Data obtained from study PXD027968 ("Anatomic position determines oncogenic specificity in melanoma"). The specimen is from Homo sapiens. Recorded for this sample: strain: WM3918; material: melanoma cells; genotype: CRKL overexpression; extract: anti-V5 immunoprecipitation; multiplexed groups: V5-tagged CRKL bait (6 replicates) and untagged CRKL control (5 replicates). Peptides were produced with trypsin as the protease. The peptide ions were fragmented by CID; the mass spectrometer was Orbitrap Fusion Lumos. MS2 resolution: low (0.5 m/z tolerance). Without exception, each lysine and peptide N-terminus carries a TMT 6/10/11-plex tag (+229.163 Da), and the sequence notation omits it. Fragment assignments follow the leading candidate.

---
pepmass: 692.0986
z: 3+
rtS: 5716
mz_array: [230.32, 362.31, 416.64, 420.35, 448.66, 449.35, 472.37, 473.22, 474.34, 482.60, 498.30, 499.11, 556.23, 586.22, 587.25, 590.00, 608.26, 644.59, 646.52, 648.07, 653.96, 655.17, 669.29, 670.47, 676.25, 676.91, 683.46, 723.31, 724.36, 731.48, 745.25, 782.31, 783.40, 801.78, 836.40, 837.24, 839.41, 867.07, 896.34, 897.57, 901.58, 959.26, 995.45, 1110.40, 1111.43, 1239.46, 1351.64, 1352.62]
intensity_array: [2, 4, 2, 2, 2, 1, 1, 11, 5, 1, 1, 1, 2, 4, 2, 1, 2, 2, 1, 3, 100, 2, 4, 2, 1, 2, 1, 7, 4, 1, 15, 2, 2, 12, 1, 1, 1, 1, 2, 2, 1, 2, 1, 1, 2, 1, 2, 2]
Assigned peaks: 473.22 = y2, 586.22 = y3, 723.31 = y4, 362.31 = y4^2, 669.29 = b5, 782.31 = b6, 995.45 = b9, 1351.64 = b12, 745.25 = b13^2, 801.78 = b14^2, 653.96 = b15^3, 587.25 = y3 13C, 724.36 = y4 13C
Candidates: {"LAAAILGGVDQIHIKP": "99%"}
Mods: only the fixed ones
Formula: C90[13C]8H166N22[15N]2O24
Precursor mass error: +1.1 ppm
Share of listed intensity explained: 74%
Backbone bonds with an ion: 7 of 15
Precursor neutral mass: 2073.274 Da
Specificity: one end was not made by the enzyme